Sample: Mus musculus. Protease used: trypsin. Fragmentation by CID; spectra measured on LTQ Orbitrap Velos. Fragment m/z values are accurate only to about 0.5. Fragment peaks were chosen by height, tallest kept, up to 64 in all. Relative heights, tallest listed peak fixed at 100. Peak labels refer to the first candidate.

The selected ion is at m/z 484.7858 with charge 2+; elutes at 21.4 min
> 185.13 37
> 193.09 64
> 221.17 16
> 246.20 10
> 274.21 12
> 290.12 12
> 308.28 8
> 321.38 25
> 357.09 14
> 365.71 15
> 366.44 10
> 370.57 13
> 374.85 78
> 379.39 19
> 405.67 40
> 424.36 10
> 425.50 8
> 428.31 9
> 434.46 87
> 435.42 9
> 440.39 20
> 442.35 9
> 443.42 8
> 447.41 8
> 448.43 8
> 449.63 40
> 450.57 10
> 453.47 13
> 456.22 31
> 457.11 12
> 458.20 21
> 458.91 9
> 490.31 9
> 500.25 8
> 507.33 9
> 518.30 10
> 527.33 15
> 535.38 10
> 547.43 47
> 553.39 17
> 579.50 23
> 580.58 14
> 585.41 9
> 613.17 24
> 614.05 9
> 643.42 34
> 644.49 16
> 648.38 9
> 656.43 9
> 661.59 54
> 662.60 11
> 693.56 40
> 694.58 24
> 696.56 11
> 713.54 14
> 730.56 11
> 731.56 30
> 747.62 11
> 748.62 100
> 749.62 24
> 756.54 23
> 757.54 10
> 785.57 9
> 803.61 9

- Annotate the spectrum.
  y1 at 185.13, a2 at 193.09, b2 at 221.17, b3 at 308.28, y2 at 321.38, y6 2+ at 374.85, y3 at 434.46, y3 M+1 at 435.42, b5-NH3 at 518.30, b5 at 535.38, y4 at 547.43, b6 at 648.38, y5 at 661.59, y5 M+1 at 662.60, y6-H2O at 730.56, y6-NH3 at 731.56, y6 at 748.62, y6 M+1 at 749.62

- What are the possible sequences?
  GYSNLLK[Label:13C(6)15N(2)]R[Label:13C(6)15N(4)] (almost certain, 99%)

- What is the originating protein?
  Probable ATP-dependent RNA helicase DDX5 (Ddx5, Q61656), residues 517 to 524.

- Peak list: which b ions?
  b2, b3, b5 and b6.

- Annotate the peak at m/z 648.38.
  It is b6 at m/z 648.38: the first 6 residues (GYSNLL), charge 1+.

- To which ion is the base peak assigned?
  That peak, m/z 748.62, is y6: the last 6 residues (SNLLKR), charge 1+.